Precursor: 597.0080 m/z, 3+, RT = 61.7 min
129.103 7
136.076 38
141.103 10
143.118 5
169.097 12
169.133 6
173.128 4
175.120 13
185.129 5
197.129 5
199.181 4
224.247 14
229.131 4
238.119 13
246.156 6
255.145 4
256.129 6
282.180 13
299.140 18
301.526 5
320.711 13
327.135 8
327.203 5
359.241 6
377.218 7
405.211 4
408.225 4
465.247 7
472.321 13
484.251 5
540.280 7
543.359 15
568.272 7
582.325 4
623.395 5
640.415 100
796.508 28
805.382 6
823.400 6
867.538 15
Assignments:
175.120: y1 +R
246.156: y2 +A
359.241: y3 +I
472.321: y4 +L
543.359: y5 +A
640.415: y6 +P
320.711: y6^2
796.508: y8 +GV
867.538: y9 +A
327.135: b2 +YY
568.272: b5 +AGL
823.400: b8 +PGT
229.131: y2-NH3
623.395: y6-NH3
805.382: b8-H2O
299.140: a2
540.280: a5
141.103: int(PA-CO)
169.097: int(PA)
169.133: int(VP-CO)
185.129: int(AL)
197.129: int(VP)
238.119: int(PGT-H2O)
256.129: int(PGT)
282.180: int(PAL)
327.203: int(VAGV)
405.211: int(YAGL)
136.076: immonium Y
Match: YYAGLPGTVAGVPALIAR
Match confidence: 99%
Molecular formula: C84H133N21O22 | Error: +4.9 ppm | Matched intensity: 85% | Taxon: Streptomyces peucetius | Measured neutral mass: 1788.002 Da | Order taken from the database: A3-L5, P6-T8, G11-V12

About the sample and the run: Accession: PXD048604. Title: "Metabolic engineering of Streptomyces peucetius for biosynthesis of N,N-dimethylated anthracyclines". The sample was sourced from Streptomyces peucetius subsp. caesius. The digest was prepared with trypsin. Precursors were fragmented using HCD; instrument: Q Exactive HF.